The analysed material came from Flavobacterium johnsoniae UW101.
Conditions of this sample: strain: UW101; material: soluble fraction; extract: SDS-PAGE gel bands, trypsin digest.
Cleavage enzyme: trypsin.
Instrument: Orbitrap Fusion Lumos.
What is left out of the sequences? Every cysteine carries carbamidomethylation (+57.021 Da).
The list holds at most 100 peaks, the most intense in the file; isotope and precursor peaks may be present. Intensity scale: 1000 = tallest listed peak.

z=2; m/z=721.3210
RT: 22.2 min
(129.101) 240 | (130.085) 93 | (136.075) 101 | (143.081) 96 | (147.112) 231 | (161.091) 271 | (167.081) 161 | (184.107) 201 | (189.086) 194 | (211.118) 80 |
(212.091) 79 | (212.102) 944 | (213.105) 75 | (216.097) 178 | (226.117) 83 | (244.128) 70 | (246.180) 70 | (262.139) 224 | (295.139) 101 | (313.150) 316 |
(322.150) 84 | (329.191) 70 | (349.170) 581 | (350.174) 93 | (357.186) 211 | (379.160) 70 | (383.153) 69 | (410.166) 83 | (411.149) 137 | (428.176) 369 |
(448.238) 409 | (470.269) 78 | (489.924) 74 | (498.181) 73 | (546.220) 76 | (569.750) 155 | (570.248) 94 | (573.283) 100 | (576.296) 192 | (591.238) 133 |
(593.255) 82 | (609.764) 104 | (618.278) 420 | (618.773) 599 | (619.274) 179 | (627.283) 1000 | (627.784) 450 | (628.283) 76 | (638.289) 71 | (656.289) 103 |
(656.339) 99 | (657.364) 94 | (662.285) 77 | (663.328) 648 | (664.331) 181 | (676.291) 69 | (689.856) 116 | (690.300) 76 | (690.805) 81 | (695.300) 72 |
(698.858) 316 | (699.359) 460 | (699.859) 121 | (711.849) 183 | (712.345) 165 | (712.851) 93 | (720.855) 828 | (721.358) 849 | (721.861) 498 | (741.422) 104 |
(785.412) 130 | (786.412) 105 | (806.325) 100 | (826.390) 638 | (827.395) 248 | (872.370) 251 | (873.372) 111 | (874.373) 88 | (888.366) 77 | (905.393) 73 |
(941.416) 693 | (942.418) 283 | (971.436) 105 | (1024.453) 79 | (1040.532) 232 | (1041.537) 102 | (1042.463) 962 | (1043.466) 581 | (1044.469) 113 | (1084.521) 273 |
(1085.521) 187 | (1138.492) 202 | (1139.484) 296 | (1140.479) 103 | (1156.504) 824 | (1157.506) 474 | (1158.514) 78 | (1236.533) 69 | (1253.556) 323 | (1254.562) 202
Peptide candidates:
  TSPNTDYSQVSDK [0.99]
PTMs: none; Molecular formula: C59H92N16O26; Error: -6.5 ppm; Bonds covered: 11 of 12; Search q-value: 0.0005; Species: Flavobacterium johnsoniae
Annotated peaks: 147.112 y(1) +K; 262.139 y(2) +D; 349.170 y(3) +S; 448.238 y(4) +V; 576.296 y(5) +Q; 663.328 y(6) +S; 826.390 y(7) +Y; 941.416 y(8) +D; 1042.463 y(9) +T; 1156.504 y(10) +N; 1253.556 y(11) +P; 627.283 y(11)(2+); 189.086 b(2) +TS; 129.101 y(1)-H2O; 130.085 y(1)-NH3; 244.128 y(2)-H2O; 1024.453 y(9)-H2O; 1138.492 y(10)-H2O; 1139.484 y(10)-NH3; 569.750 y(10)-H2O(2+); 1236.533 y(11)-NH3; 618.278 y(11)-H2O(2+); 618.773 y(11)-NH3(2+); 662.285 y(12)-NH3(2+); 383.153 b(4)-NH3; 161.091 a(2); 184.107 internal PN-CO; 212.102 internal PN; 216.097 internal NT; 295.139 internal PNT-H2O; 313.150 internal PNT; 379.160 internal YSQ; 428.176 internal PNTD; 591.238 internal PNTDY; 136.075 Imm-Y; 213.105 internal PN+i; 350.174 y(3)+i; 570.248 y(10)-H2O(2+)+i; 619.274 y(11)-NH3(2+)+i; 627.784 y(11)(2+)+i; 628.283 y(11)(2+)+2i; 664.331 y(6)+i; 827.395 y(7)+i; 942.418 y(8)+i; 1043.466 y(9)+i; 1044.469 y(9)+2i; 1140.479 y(10)-NH3+i; 1157.506 y(10)+i; 1158.514 y(10)+2i; 1254.562 y(11)+i